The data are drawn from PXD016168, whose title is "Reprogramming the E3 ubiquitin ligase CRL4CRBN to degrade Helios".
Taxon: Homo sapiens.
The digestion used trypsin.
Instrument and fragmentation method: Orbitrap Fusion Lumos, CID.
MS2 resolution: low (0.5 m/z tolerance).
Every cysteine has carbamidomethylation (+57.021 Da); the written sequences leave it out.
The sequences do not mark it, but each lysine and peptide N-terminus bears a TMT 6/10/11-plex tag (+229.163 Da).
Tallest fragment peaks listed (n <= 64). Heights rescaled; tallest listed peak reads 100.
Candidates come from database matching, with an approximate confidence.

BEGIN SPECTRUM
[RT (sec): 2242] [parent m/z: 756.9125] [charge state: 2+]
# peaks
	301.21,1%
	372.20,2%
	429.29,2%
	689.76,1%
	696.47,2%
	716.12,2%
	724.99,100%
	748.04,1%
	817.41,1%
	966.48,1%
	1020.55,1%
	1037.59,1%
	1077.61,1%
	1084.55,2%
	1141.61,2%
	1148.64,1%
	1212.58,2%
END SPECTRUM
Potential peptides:
* AAGPGLGNVAM[Oxidation]GPR	strong
Explained intensity: 8%
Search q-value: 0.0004
Organism: Homo sapiens
Residues whose order the peaks leave open: P4-A10, M11-R14
Labelled peaks: [(1141.61, "y12"), (301.21, "b1"), (372.20, "b2"), (429.29, "b3"), (1037.59, "b10"), (1020.55, "b10-17")]